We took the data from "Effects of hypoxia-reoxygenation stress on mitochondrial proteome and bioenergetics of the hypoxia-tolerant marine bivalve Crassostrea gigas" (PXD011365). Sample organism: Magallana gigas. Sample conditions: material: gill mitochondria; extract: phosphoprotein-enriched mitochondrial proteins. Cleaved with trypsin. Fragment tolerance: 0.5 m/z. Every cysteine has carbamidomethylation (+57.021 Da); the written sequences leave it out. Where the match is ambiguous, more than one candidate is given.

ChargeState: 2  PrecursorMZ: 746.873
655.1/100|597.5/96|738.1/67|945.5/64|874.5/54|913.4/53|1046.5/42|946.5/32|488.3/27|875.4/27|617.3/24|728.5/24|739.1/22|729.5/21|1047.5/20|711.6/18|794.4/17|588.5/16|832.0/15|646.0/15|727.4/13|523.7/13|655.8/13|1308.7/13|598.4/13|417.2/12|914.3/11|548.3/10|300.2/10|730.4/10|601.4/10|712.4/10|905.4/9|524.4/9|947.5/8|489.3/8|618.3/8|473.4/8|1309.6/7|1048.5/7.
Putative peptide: AIDFTAEQENAKR
Confidence: almost certain, 99%
Modified residues: none; Chemical formula: C63H101N19O23; Calculated mass: 1491.7318 Da; Explained intensity: 76%; Protein: Uncharacterized protein (CGI_10010434, K1QE43); Position in protein: 142-154; Taxon: Magallana gigas; Order not shown by the fragments: E7-Q8, N10-R13
Annotation:
300.2  b3
473.4  y8^2+
488.3  y4
489.3  y4 M+1
523.7  y9^2+
548.3  b5
588.5  y10-18^2+
597.5  y10^2+
601.4  b6-18
617.3  y5
618.3  y5 M+1
646.0  y11-18^2+
655.1  y11^2+
711.6  y12^2+
727.4  y6-18
728.5  y6-17
738.1  p-18^2+
874.5  y7
875.4  y7 M+1
945.5  y8
946.5  y8 M+1
1046.5  y9
1047.5  y9 M+1
1308.7  y11
1309.6  y11 M+1